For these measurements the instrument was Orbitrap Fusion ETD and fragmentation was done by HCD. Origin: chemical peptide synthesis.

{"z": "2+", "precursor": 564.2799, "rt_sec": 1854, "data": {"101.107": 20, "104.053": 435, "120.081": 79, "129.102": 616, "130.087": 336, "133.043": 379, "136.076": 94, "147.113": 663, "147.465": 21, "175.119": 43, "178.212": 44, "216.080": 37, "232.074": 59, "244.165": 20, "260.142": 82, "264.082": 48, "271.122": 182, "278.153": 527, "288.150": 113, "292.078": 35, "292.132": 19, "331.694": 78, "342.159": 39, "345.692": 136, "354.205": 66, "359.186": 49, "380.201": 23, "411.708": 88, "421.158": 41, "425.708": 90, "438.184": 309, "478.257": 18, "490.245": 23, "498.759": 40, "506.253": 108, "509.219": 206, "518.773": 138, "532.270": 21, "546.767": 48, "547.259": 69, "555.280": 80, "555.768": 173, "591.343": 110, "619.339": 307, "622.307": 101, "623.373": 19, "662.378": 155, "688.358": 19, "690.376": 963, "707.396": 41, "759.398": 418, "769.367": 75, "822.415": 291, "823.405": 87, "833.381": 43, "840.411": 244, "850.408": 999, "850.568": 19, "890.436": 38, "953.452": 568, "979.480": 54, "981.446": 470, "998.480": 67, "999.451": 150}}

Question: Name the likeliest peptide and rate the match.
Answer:
1. MRAFLAC[Carbamidomethyl]MK, probability 99%

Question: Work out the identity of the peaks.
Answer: y(1) = 147.113, y(2) = 278.153, y(3) = 438.184, y(4) = 509.219, y(5) = 622.307, y(6) = 769.367, y(7) = 840.411, y(8)++ = 498.759, b(2) = 288.150, b(3) = 359.186, b(4) = 506.253, b(5) = 619.339, b(6) = 690.376, b(6)++ = 345.692, b(7) = 850.408, b(7)++ = 425.708, b(8) = 981.446, y(1)-H2O = 129.102, y(1)-NH3 = 130.087, y(2)-H2O = 260.142, y(3)-NH3 = 421.158, y(8)-NH3 = 979.480, y(8)-NH3++ = 490.245, b(2)-NH3 = 271.122, b(3)-NH3 = 342.159, b(7)-NH3 = 833.381, a(4) = 478.257, a(5) = 591.343, a(6) = 662.378, a(7) = 822.415, a(8) = 953.452, precursor-H2O++ = 555.280, precursor-NH3++ = 555.768, internal-AC[Carbamidomethyl] = 232.074, internal-C[Carbamidomethyl]M-CO = 264.082, internal-C[Carbamidomethyl]M = 292.078, imm. K = 101.107, imm. M = 104.053, imm. F = 120.081, imm. C(cam) = 133.043, a(7) iso1 = 823.405

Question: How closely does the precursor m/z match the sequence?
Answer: Theory gives m/z 564.2798; the error is then +0.3 ppm.

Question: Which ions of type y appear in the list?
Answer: y1, y2, y3, y4, y5, y6, y7 and y8.